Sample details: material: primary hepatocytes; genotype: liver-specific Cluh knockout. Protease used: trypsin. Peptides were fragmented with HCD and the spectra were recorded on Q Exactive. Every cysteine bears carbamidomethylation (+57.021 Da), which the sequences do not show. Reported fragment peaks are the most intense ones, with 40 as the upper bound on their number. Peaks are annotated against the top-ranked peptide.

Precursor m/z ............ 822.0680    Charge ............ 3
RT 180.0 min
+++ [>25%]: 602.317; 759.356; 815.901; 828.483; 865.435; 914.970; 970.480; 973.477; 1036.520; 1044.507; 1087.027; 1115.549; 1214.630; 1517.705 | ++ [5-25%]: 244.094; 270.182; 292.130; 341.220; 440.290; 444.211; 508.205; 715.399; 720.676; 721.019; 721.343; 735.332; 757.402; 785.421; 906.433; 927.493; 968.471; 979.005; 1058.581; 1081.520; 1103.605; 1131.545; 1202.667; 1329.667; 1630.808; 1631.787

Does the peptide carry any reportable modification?
No, there is none to report.

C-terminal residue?
Lysine, K.

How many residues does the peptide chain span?
A total of 23 residues.

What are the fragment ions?
757.402 -> y6, 973.477 -> y8 +SE, 1044.507 -> y9 +A, 1115.549 -> y10 +A, 1214.630 -> y11 +V, 1329.667 -> y12 +D, 1517.705 -> y14 +GM, 759.356 -> y14(2+), 1630.808 -> y15 +I, 815.901 -> y15(2+), 865.435 -> y16(2+) +V, 914.970 -> y17(2+) +V, 979.005 -> y18(2+) +Q, 1036.520 -> y19(2+) +D, 1087.027 -> y20(2+) +T, 292.130 -> b3 +AGY, 508.205 -> b5 +TD, 735.332 -> b7 +QV, 970.480 -> y18-NH3(2+), 244.094 -> int DQ, 270.182 -> int VIG, 440.290 -> int QVVI, 444.211 -> int TDQV

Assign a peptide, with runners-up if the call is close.
AGYTDQVVIGMDVAASEFYRSGK
Posterior probability: 99%

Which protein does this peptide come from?
Alpha-enolase (Eno1, P17182), residues 234 to 256.

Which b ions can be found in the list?
b3, b5 and b7.

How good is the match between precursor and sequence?
Error +3.3 ppm vs. calculated m/z 822.0653.